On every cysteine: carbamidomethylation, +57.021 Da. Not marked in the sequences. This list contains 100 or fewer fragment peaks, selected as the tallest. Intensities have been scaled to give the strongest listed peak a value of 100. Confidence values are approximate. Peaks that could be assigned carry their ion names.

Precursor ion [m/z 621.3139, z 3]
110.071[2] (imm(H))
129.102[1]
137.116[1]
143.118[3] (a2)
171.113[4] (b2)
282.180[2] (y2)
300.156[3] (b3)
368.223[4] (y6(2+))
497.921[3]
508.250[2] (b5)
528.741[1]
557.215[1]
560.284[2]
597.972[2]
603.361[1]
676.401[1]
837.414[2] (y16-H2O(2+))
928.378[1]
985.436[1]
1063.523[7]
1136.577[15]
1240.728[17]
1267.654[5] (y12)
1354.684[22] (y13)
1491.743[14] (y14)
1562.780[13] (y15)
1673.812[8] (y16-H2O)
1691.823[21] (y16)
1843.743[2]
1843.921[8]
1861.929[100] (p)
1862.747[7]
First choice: AVEAHSGASTTDSSLR[Label:13C(6)15N(4)]PR[Label:13C(6)15N(4)]
Est. probability: 0.90
PTMs: a heavy SILAC label on R16 and a heavy SILAC label on R18; Error: +0.3 ppm; Matched intensity: 74%; Organism: Homo sapiens; Observed mass: 1860.920 Da

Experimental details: Source species: Homo sapiens. The sample: strain: Jurkat T cells with heavy-labelled Raji B cells; material: PD-1-OST affinity-purified complexes from cell lysate; extract: Strep-Tactin affinity purification. Peptides were produced with trypsin as the protease. Spectrometer: Orbitrap Fusion Lumos. Fragment peaks have been charge-reduced to 1+ wherever their charge could be determined.